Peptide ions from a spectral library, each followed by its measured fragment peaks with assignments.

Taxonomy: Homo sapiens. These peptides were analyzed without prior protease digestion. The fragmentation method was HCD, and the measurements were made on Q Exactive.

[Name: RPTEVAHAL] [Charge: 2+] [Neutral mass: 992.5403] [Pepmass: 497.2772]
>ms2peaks
110.0710: 100 [H immonium]
112.0868: 2 [R-NH3 immonium]
120.0808: 1
129.1021: 8
132.1017: 8 [y1]
134.0268: 1
136.0755: 7
140.0704: 4
157.1083: 4
157.1335: 2
158.0811: 1
165.0545: 3
175.1188: 1
181.1081: 3 [internal AH-CO]
182.0812: 6
185.0921: 4
187.1440: 2
195.0764: 1
203.1026: 3 [internal TE-CO]
203.1390: 10 [y2]
209.1033: 8 [internal AH]
213.0869: 4 [internal TE-H2O]
215.1389: 1
231.0976: 3 [internal TE]
233.1497: 2
235.1190: 2
269.1124: 2
309.1304: 3
327.6818: 2 [b6++]
340.1978: 9 [y3]
366.6868: 1
373.7009: 1
374.2187: 2
380.1677: 4
381.6831: 2
382.2139: 24
387.2033: 1 [b7-H2O++]
387.6983: 2 [b7-NH3++]
396.1845: 1
396.2110: 88 [b7++]
411.2375: 1 [y4]
417.7325: 7
431.7299: 31 [b8++]
440.7353: 16
447.2703: 2
467.1969: 2
467.7520: 2
474.2756: 1
477.2077: 1
479.2715: 1
480.2595: 2
484.2513: 4 [b4]
488.2711: 5 [precursor-H2O++]
493.2513: 1
494.2572: 1
546.2884: 1
555.3240: 2 [a5]
577.2728: 3
583.3194: 7 [b5]
626.3613: 9 [a6]
631.2697: 1
632.2551: 1
635.2982: 2
636.3523: 1 [b6-H2O]
637.3304: 2 [b6-NH3]
648.2714: 2
648.3163: 2
649.2751: 6
654.2958: 1
654.3563: 89 [b6]
706.3336: 2
744.3432: 2
762.3574: 6
763.4312: 3
791.4152: 14 [b7]
793.3645: 2
837.4425: 2 [y8]
863.3951: 1
865.3697: 1
934.4894: 1
Estimated confidence: 0.99

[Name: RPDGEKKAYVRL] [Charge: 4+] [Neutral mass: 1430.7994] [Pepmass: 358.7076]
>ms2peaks
156.0770: 10
157.1083: 16
157.1332: 15
159.0762: 12
166.0863: 12
173.1283: 11
175.1187: 26
187.1076: 13
197.1284: 38
200.1396: 12
201.1234: 15
207.1128: 11
215.1387: 11
218.1492: 21
226.1185: 23
233.1497: 19
240.1340: 11
245.8171: 34
251.1025: 26
253.1772: 38
254.1609: 43 [b2]
268.1402: 16
274.1870: 21
277.1764: 15
285.4991: 10
285.6890: 11
288.2031: 45 [y2]
291.6500: 18
305.6475: 32
309.5141: 42
317.5186: 24
324.1708: 13
325.9330: 15
326.1844: 10
329.8456: 12
330.2033: 18
330.4355: 51
330.6860: 37
331.2337: 22
333.8503: 13
334.5137: 9
336.8715: 15
337.1906: 13
338.1948: 15
339.4421: 11
339.8541: 51
340.2228: 19
341.0178: 100
342.1962: 12
344.1951: 15
344.9759: 15
350.7094: 13
351.1760: 11 [b3-H2O]
353.1824: 15
353.5495: 41
354.2045: 35 [precursor-H2O++++]
354.4547: 47 [precursor-H2O++++ M+1]
355.1823: 12
355.2125: 92 [y9+++]
361.0272: 14
368.2223: 13
369.1879: 92 [b3]
372.8752: 10
381.8759: 9
383.2139: 13
386.7268: 17
387.2712: 86 [y3]
396.5514: 32
396.7365: 18
396.8845: 39
399.7137: 15
401.8968: 10
405.7063: 11
406.7371: 11
425.7350: 17
426.2081: 26 [b4]
426.2431: 11
432.7376: 14 [b8-H2O++]
434.9196: 12
439.2859: 23 [y7++]
440.2466: 26
441.7422: 17 [b8++]
471.2520: 32
474.2849: 14
475.7723: 10
478.3020: 24
480.2801: 23
488.2852: 10
494.8024: 9 [y8-H2O++]
529.2723: 20
532.3156: 28 [y9++]
537.7798: 24
550.3348: 52 [y4]
583.3318: 16
589.8303: 13 [y10++]
610.2855: 37
621.3723: 46 [y5]
683.3477: 13 [b6]
709.3596: 16
749.4666: 30 [y6]
Estimated confidence: 0.99

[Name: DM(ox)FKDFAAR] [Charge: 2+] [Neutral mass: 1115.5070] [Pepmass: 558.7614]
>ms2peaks
120.0806: 19 [F immonium]
129.1020: 51
132.1017: 9
136.0754: 6
138.0547: 2
141.1020: 4
158.0920: 2 [y1-NH3]
166.0533: 2
170.1174: 2
171.0762: 11
173.0921: 3
175.1189: 14 [y1]
176.0374: 2
181.0607: 2
182.0447: 19
183.1487: 2
185.0923: 2
197.1284: 3
199.0713: 12 [b2-CH4SO]
201.0870: 4
209.1033: 3
216.1338: 2
217.0819: 3
219.0794: 2
221.0587: 2
226.1545: 2
229.1297: 2 [y2-NH3]
243.1336: 7
246.0431: 7
246.1561: 3 [y2]
260.0574: 2
263.0695: 29 [b2]
276.1705: 8
314.1333: 3
317.1931: 6 [y3]
346.1396: 4 [b3-CH4SO]
354.1952: 7 [y6++]
391.1988: 2 [internal FKD]
410.1376: 3 [b3]
410.6681: 3
427.2183: 5
427.7291: 17 [y7++]
448.2494: 2
449.7324: 2
460.7345: 2
464.2611: 23 [y4]
469.2469: 17 [y8-CH4SO++]
474.2379: 3 [b4-CH4SO]
491.2527: 2
492.7478: 3
495.0876: 4
499.2623: 6
501.2472: 20 [y8++]
513.2501: 4
514.6069: 2
514.9415: 4
517.7558: 9
518.2491: 11
526.7609: 100 [precursor-CH4SO++]
540.3003: 3
541.3405: 4
546.2405: 2
549.2896: 3
549.7460: 4
549.8013: 3
550.2482: 11 [precursor-NH3++]
552.6317: 3
552.9661: 3
553.2985: 2
555.3142: 2
579.2880: 52 [y5]
589.2617: 4 [b5-CH4SO]
593.3228: 2
593.8254: 2
602.8383: 4
607.3187: 2
642.8389: 2
643.3381: 3
651.3602: 2
653.2590: 4 [b5]
663.4207: 2
668.3982: 5
669.3719: 2
671.3693: 2
677.3333: 2
707.3829: 36 [y6]
707.8613: 4
724.3761: 2
724.8832: 2
760.3951: 4
772.9078: 7
773.4077: 10
798.4103: 5
806.3740: 3
820.3221: 2
837.4296: 2 [y7-NH3]
854.4512: 46 [y7]
877.4159: 5
1005.5095: 3
1076.5710: 2
Estimated confidence: 0.99

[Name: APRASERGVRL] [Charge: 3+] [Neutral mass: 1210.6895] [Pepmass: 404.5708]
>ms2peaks
129.1021: 8
132.1018: 2 [y1]
136.0755: 4
141.1021: 2 [a2]
147.1125: 1
175.1189: 4
183.1127: 2
244.1583: 2
300.7006: 4 [y5++]
312.1772: 2
331.2093: 1
337.5209: 4
340.6776: 1
347.1927: 1
360.1987: 1
360.8719: 4
361.2017: 6
365.5380: 1
365.8722: 1
366.1824: 1
366.5189: 2
366.8753: 100
375.2159: 12
380.8915: 2 [y10+++]
384.7088: 2 [b7++]
384.8876: 9
387.1965: 1
387.7151: 1
390.5630: 1
394.5669: 1
398.5667: 3 [precursor-H2O+++]
398.8956: 9 [precursor-NH3+++]
425.2613: 1
444.2559: 3 [y8++]
444.2929: 4 [y4]
448.7572: 1
457.2523: 1
462.7535: 1 [b9++]
471.2672: 1
471.7610: 1
496.7744: 1
505.7785: 5
513.7933: 4 [y9-NH3++]
519.7947: 1
520.2863: 1
532.2917: 3 [b10-NH3++]
541.8058: 1
549.8137: 1
550.8094: 1
562.3201: 13 [y10-NH3++]
583.3682: 1 [y5-NH3]
588.3256: 1
597.8387: 2
612.3094: 3 [b6]
Estimated confidence: 0.99